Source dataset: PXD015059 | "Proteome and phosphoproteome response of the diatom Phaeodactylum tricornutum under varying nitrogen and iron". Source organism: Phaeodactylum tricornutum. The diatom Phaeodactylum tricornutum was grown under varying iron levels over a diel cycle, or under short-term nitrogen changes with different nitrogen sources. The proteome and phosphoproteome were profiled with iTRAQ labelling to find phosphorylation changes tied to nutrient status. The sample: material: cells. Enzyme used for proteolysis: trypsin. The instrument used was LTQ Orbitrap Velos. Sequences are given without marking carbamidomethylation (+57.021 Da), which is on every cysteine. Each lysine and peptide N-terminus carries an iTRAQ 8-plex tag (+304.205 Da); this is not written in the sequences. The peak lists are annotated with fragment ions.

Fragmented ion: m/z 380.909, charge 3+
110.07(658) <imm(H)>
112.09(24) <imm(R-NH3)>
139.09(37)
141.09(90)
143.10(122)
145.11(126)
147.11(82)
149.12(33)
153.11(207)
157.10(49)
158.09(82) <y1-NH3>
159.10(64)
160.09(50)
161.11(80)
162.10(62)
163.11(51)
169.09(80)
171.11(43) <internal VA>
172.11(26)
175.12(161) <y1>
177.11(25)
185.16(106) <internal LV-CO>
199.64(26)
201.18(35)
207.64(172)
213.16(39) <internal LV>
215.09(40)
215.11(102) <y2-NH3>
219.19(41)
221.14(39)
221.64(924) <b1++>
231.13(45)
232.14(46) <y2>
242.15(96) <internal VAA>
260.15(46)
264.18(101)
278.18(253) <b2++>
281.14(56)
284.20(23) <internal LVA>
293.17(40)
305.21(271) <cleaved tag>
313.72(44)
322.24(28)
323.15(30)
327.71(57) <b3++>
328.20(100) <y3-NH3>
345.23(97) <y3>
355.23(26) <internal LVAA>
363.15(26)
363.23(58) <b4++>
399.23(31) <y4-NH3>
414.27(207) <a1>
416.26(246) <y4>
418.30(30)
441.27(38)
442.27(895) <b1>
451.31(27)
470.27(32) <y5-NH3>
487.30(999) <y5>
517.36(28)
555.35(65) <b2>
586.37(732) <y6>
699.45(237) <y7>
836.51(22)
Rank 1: HLVAALGR
ID confidence: very strong, 99%
PTMs: only the fixed ones; Chemical formula: C44[13C]7H89N16[15N]O12; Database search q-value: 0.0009; Precursor neutral mass: 1139.705 Da